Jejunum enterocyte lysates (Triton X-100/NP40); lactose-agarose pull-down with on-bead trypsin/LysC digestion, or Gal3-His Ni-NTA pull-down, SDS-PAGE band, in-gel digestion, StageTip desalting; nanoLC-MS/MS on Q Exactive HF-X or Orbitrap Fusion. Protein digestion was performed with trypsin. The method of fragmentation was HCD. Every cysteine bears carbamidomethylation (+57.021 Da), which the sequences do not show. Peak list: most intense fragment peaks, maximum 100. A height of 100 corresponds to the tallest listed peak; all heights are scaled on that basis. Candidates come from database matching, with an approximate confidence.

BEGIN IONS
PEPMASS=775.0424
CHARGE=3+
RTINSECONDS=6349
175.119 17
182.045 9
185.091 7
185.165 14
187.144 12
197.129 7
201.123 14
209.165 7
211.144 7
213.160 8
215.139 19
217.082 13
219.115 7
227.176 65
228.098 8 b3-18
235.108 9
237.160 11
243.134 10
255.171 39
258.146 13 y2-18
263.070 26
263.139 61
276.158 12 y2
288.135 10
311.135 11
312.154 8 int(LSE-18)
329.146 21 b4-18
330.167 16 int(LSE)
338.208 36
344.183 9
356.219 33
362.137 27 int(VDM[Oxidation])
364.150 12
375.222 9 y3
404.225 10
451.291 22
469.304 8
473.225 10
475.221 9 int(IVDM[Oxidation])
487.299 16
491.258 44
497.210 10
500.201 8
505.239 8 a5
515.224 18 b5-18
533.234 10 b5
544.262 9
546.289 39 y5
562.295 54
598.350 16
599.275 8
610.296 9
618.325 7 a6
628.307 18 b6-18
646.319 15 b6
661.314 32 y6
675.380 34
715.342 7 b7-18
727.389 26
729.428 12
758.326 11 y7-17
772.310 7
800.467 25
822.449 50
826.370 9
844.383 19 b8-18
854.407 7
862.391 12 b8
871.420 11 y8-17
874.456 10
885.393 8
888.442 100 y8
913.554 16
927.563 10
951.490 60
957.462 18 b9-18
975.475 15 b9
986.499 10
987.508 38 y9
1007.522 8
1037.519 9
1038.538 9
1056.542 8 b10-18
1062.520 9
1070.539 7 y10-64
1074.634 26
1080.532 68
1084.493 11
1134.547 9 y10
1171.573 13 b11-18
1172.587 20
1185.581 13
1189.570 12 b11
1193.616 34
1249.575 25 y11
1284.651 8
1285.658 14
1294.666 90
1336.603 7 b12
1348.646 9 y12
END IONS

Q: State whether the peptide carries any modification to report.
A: Yes. On the peptide: oxidation on M12.

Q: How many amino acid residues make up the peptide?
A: Residue count: 21.

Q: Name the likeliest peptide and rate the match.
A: SGTTWLSEIVDM[Oxidation]VLNDGNVEK
Confidence: 0.99

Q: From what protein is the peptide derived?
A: Sulfotransferase 1B1 (Sult1b1, Q9QWG7), residues 49 to 69.

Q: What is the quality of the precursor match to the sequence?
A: theoretical_mz=775.0423; error=+0.2 ppm.

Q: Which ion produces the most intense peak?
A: You are looking at y8 at m/z 888.442, which corresponds to the last 8 residues (LNDGNVEK), charge 1+.

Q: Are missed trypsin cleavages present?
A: The peptide contains none.